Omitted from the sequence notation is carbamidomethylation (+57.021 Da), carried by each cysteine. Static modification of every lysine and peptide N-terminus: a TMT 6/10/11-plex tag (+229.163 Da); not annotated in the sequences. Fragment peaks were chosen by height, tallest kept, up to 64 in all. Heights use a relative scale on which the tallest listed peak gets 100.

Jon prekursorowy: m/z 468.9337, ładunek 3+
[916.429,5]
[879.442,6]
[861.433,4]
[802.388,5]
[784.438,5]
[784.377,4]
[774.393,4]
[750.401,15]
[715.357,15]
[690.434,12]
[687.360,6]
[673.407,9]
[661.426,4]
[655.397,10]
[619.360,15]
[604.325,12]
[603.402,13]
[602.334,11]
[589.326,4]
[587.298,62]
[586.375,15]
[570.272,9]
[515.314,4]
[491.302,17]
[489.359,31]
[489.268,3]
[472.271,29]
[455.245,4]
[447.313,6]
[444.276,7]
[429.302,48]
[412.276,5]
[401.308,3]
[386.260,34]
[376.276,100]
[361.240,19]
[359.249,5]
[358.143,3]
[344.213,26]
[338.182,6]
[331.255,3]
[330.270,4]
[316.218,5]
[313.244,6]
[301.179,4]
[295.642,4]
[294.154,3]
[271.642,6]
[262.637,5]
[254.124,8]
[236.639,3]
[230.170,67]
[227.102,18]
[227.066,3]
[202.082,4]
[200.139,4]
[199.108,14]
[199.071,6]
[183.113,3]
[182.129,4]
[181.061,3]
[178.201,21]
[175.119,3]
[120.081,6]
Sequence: NQDQSNLK
Confidence: near certain
Formula: C53[13C]8H103N15[15N]2O20
Calculated mass: 1403.7774 Da
Intensity explained: 54%
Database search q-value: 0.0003
Order not fixed by the main ion series: none
Labelled peaks:
mz,ion
202.082,internal-SN
230.170,whole tag
316.218,a(1)
344.213,b(1)
359.249,y(1)-NH3
376.276,y(1)
444.276,a(2)
455.245,b(2)-NH3
472.271,b(2)
489.359,y(2)
570.272,b(3)-NH3
586.375,y(3)-NH3
587.298,b(3)
603.402,y(3)
673.407,y(4)-NH3
687.360,a(4)
690.434,y(4)
715.357,b(4)
774.393,a(5)
784.377,b(5)-H2O
802.388,b(5)
916.429,b(6)

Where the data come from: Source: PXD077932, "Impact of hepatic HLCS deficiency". Species: Mus musculus. Recorded for this sample: run type: fraction series; material: liver; genotype: Hlcs floxed; time: 24 h fasted; tmt mix: eGFP-injected control and iCre-injected Hlcs liver knockout; fraction: 17. The peptides result from digestion with trypsin. MS2 spectra: HCD, acquired on Orbitrap Fusion Lumos.